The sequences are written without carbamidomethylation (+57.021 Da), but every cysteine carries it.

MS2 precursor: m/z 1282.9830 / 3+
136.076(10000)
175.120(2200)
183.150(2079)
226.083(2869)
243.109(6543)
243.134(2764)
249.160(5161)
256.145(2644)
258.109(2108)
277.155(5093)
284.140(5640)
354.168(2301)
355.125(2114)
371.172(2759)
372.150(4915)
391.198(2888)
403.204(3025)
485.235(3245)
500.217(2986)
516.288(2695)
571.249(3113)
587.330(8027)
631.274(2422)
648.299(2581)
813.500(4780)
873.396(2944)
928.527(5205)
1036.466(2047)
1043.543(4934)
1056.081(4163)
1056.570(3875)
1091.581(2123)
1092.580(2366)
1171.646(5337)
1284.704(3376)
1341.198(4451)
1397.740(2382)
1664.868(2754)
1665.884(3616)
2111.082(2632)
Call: YLNQELEYLPWSEAPISSEAELIKDDLIALNNR
Conf.: 0.99
Modifications: none | Mass error: -2.4 ppm | Bond coverage: 17 of 32 | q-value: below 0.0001 | From protein: Methylenetetrahydrofolate reductase 1 (NCU07690, Q7S830) | Position in protein: 392-424 | Taxon: Neurospora crassa | Observed mass: 3845.927 Da | Residues whose order the peaks leave open: Y1-L2, L6-Y8, P10-E13, P15-L22
Assigned peaks: 175.12 = y1 | 403.20 = y3 | 516.29 = y4 | 587.33 = y5 | 813.50 = y7 | 928.53 = y8 | 1043.54 = y9 | 1171.65 = y10 | 1284.70 = y11 | 1056.08 = y19 2+ | 1091.58 = y20 2+ | 1341.20 = y24 2+ | 1397.74 = y25 2+ | 1664.87 = y29 2+ | 277.16 = b2 | 391.20 = b3 | 648.30 = b5 | 631.27 = b5-NH3 | 873.40 = b7-NH3 | 1036.47 = b8-NH3 | 249.16 = a2 | 243.11 = NQ internal | 243.13 = EL internal | 256.15 = PW-CO internal | 258.11 = QE internal | 284.14 = PW internal | 371.17 = PWS internal | 372.15 = NQE internal | 485.24 = LNQE internal | 500.22 = PWSE internal | 571.25 = PWSEA internal | 136.08 = Imm-Y

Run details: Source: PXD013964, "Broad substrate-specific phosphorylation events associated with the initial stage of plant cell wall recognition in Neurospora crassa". Species sampled: Neurospora crassa. Sample details: strain: FGSC 2489; genotype: wild type; medium: Vogel's salts, pre-grown on 2% sucrose; treatment: D-xylose; dose: 2 mM; time: 2 minute. Protease for the digest: trypsin. The instrument used was Q Exactive.